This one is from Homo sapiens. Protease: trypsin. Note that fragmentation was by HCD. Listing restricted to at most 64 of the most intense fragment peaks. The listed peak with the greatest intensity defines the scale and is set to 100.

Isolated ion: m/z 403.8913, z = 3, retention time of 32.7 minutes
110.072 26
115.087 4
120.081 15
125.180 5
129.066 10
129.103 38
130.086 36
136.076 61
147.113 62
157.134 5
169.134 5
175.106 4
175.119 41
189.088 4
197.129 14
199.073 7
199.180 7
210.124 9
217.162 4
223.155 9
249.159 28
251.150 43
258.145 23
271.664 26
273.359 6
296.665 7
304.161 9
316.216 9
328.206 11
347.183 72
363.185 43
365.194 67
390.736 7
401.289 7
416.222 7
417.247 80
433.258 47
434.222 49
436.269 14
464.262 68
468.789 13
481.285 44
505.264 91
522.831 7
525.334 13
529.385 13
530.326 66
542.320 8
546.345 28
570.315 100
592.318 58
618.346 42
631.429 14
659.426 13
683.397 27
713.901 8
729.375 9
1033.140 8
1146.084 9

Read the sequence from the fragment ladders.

The precursor sits at m/z 403.8913 with charge 3+, so the neutral mass is 1208.652 Da.

Take water plus a proton (19.018) as the start and read the y series from the C-terminus:
y1 147.113: +128.095 = K
y3 363.185: +216.072 = perhaps D + T, or E + S (order unknown)
y4 434.222: +71.037 = A
y5 505.264: +71.042 = A
y6 618.346: +113.082 = L/I
Step from the last y ion to MH+: 591.31 = a gap that this step does not resolve

The b-ion series, read from the N-terminus, with a start of 1.007 (one proton):
b2 251.150: +250.143 = perhaps H + L/I (order unknown)
b3 365.194: +114.044 = N
b4 464.262: +99.068 = V
b5 592.318: +128.056 = Q

Partial sequence: <gap 250.143>NVQLAA<gap 216.072>K. Mass does not tell L from I, so L stands for either.

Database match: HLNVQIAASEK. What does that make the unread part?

HL accounts for the 250.143 gap (calc. 250.143).
SE accounts for the 216.072 gap (calc. 216.075).
Calculated mass 1208.651 Da; observed 1208.652 Da.

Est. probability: 99%
Annotation: {"y1+": 147.113, "y3+": 363.185, "y4+": 434.222, "y5+": 505.264, "y6+": 618.346, "b2+": 251.150, "b3+": 365.194, "b4+": 464.262, "b5+": 592.318, "b5++": 296.665, "y1-H2O+": 129.103, "y1-NH3+": 130.086, "y2-H2O+": 258.145, "y4-H2O+": 416.222, "y7-NH3+": 729.375, "b3-H2O+": 347.183, "a2+": 223.155, "a4+": 436.269, "imm. H": 110.072}